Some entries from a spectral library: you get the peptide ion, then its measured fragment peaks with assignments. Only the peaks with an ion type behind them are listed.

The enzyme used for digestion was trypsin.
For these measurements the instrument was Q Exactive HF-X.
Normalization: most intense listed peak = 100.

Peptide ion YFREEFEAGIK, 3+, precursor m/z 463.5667
```text
• pic 872.390 / 5 "b6"
• pic 725.320 / 14 "b5"
• pic 697.328 / 6 "a5"
• pic 664.362 / 4 "y6"
• pic 613.312 / 26 "y10²⁺"
• pic 604.304 / 5 "y10-H2O²⁺"
• pic 562.259 / 7 "int(FREE)"
• pic 539.777 / 9 "y9²⁺"
• pic 517.296 / 8 "y5"
• pic 499.285 / 5 "y5-H2O"
• pic 388.253 / 19 "y4"
• pic 317.217 / 9 "y3"
• pic 283.143 / 9 "a2"
• pic 260.197 / 6 "y2"
• pic 258.108 / 4 "int(EAG)"
• pic 147.112 / 36 "y1"
• pic 136.075 / 100 "Imm-Y"
• pic 130.086 / 24 "y1-NH3"
• pic 129.102 / 27 "y1-H2O"
• pic 120.080 / 59 "Imm-F"
• pic 102.055 / 13 "Imm-E"
```
Reliability: 99%

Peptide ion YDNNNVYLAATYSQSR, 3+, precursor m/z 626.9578
```text
• pic 1141.555 / 6 "y10-H2O"
• pic 883.423 / 34 "y8"
• pic 865.414 / 15 "y8-H2O"
• pic 812.385 / 30 "y7"
• pic 794.382 / 9 "y7-H2O"
• pic 741.348 / 41 "y6"
• pic 720.291 / 18 "b6"
• pic 703.260 / 11 "b6-NH3"
• pic 640.304 / 36 "y5"
• pic 621.224 / 14 "b5"
• pic 604.196 / 5 "b5-NH3"
• pic 477.240 / 37 "y4"
• pic 390.207 / 5 "y3"
• pic 175.118 / 20 "y1"
• pic 158.091 / 5 "y1-NH3"
• pic 136.075 / 100 "Imm-Y"
• pic 101.071 / 7 "Imm-Q"
```
Reliability: 99%

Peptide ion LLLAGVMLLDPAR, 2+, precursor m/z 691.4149
```text
• pic 1156.658 / 20 "y11 iso1"
• pic 1155.647 / 18 "y11"
• pic 1042.566 / 35 "y10"
• pic 971.526 / 46 "y9"
• pic 914.510 / 10 "y8"
• pic 815.440 / 37 "y7"
• pic 684.396 / 17 "y6"
• pic 571.317 / 14 "y5"
• pic 458.232 / 11 "y4"
• pic 343.207 / 100 "y3"
• pic 341.216 / 8 "int(LAGV)"
• pic 340.258 / 17 "b3"
• pic 326.178 / 12 "y3-NH3"
• pic 298.211 / 9 "int(LLA)"
• pic 242.149 / 10 "int(LAG)"
• pic 227.174 / 74 "b2"
• pic 199.179 / 53 "a2"
• pic 175.118 / 27 "y1"
• pic 104.053 / 6 "Imm-M"
```
Reliability: 99%

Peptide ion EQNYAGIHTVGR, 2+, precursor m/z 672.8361
```text
• pic 1087.556 / 47 "y10"
• pic 973.514 / 31 "y9"
• pic 810.452 / 100 "y8"
• pic 792.452 / 7 "y8-H2O"
• pic 739.418 / 93 "y7"
• pic 722.394 / 7 "y7-NH3"
• pic 682.391 / 13 "y6"
• pic 664.312 / 9 "precursor-NH3²⁺"
• pic 663.823 / 12 "precursor-H2O²⁺"
• pic 599.304 / 6 "y11-H2O²⁺"
• pic 569.312 / 70 "y5"
• pic 552.287 / 5 "y5-NH3"
• pic 551.299 / 6 "y5-H2O"
• pic 544.283 / 11 "y10²⁺"
• pic 517.201 / 15 "b4-H2O"
• pic 487.262 / 9 "y9²⁺"
• pic 432.254 / 34 "y4"
• pic 405.729 / 6 "y8²⁺"
• pic 372.149 / 17 "b3"
• pic 370.211 / 8 "y7²⁺"
• pic 354.139 / 61 "b3-H2O"
• pic 349.149 / 9 "int(NYA)"
• pic 331.208 / 13 "y3"
• pic 278.111 / 8 "int(NY)"
• pic 258.107 / 38 "b2"
• pic 250.118 / 17 "int(NY-CO)"
• pic 243.108 / 6 "int(QN)"
• pic 241.079 / 9 "b2-NH3"
• pic 240.097 / 45 "b2-H2O"
• pic 232.139 / 28 "y2"
• pic 175.118 / 30 "y1"
• pic 136.075 / 21 "Imm-Y"
• pic 129.065 / 32 "int(AG)"
• pic 110.071 / 14 "Imm-H"
• pic 102.055 / 20 "a1"
• pic 101.071 / 7 "Imm-Q"
```
Reliability: 99%

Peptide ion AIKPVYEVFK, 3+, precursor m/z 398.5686
```text
• pic 881.474 / 24 "y7"
• pic 863.460 / 5 "y7-H2O"
• pic 784.419 / 5 "y6"
• pic 685.351 / 17 "y5"
• pic 672.402 / 2 "b6"
• pic 588.300 / 8 "int(PVYEV)"
• pic 522.291 / 22 "y4"
• pic 509.342 / 14 "b5"
• pic 504.280 / 14 "y4-H2O"
• pic 496.777 / 3 "y8-NH3²⁺"
• pic 491.333 / 3 "b5-H2O"
• pic 489.233 / 15 "int(PVYE)"
• pic 488.284 / 5 "int(KPVY)"
• pic 441.238 / 9 "y7²⁺"
• pic 393.248 / 17 "y3"
• pic 392.180 / 9 "int(VYE)"
• pic 360.190 / 7 "int(PVY)"
• pic 325.222 / 17 "int(KPV)"
• pic 294.180 / 44 "y2"
• pic 293.113 / 16 "int(YE)"
• pic 276.169 / 7 "y2-H2O"
• pic 265.118 / 7 "int(YE-CO)"
• pic 247.144 / 5 "int(VF)"
• pic 242.185 / 4 "int(IK)"
• pic 229.118 / 8 "int(EV)"
• pic 226.155 / 3 "int(KP)"
• pic 219.148 / 9 "int(VF-CO)"
• pic 201.123 / 9 "int(EV-CO)"
• pic 197.128 / 13 "y3²⁺"
• pic 185.128 / 10 "b2"
• pic 157.133 / 64 "a2"
• pic 147.112 / 37 "y1"
• pic 136.075 / 94 "Imm-Y"
• pic 130.086 / 23 "y1-NH3"
• pic 129.102 / 100 "y1-H2O"
• pic 120.080 / 35 "Imm-F"
• pic 102.055 / 11 "Imm-E"
• pic 101.107 / 2 "Imm-K"
```
Reliability: 99%